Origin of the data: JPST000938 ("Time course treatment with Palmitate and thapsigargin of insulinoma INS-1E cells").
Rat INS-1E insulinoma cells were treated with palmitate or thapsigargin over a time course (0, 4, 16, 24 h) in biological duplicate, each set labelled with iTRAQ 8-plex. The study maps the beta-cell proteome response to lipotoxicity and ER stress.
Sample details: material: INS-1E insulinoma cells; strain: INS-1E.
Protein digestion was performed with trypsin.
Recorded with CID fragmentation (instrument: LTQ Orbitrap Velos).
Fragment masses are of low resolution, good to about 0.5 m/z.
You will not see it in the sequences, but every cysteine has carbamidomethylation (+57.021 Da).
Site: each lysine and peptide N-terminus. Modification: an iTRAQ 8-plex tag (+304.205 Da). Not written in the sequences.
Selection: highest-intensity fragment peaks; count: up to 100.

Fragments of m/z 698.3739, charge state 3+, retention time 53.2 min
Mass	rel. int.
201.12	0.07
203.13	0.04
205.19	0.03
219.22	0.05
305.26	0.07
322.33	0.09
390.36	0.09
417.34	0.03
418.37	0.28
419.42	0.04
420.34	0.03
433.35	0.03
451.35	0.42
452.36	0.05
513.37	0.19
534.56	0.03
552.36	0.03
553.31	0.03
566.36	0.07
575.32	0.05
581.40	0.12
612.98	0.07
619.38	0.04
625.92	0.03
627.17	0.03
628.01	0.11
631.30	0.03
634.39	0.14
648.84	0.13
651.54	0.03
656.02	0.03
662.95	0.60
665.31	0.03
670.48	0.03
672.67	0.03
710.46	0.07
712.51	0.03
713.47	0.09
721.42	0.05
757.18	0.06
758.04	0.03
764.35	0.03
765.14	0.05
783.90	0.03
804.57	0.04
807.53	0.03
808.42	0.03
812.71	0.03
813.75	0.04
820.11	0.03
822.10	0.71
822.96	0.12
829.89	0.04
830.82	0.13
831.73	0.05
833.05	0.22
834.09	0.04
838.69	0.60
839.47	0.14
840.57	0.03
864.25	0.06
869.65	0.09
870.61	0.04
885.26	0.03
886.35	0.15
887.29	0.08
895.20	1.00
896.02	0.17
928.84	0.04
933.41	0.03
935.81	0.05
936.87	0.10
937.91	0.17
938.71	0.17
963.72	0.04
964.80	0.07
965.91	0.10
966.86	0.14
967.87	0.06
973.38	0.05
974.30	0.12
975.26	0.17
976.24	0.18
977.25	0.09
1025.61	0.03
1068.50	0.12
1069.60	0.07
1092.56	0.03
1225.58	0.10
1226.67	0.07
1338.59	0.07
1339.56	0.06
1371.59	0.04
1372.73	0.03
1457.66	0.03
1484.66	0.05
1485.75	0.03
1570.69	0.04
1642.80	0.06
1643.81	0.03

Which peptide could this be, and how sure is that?
IYEENDRGVFDK 99%

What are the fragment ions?
b11^2 at 822.10, y11^2 at 838.69, y1 at 451.35, b1 at 418.37, y6^2 at 513.37, b6 at 1068.50, b2 at 581.40, y8^2 at 628.01, y5 at 869.65, y3 at 713.47, a1 at 390.36, b3 at 710.46, b7^2 at 612.98, y2 at 566.36, b6 isotope at 1069.60, b11 at 1642.80, y1 isotope at 452.36, y5 isotope at 870.61, b1 isotope at 419.42, y1-H2O at 433.35, y6 at 1025.61, b11 isotope at 1643.81, b10^2 at 764.35

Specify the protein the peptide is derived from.
Secretogranin-3 (Scg3, P47868, Rattus norvegicus), residues 162 to 173.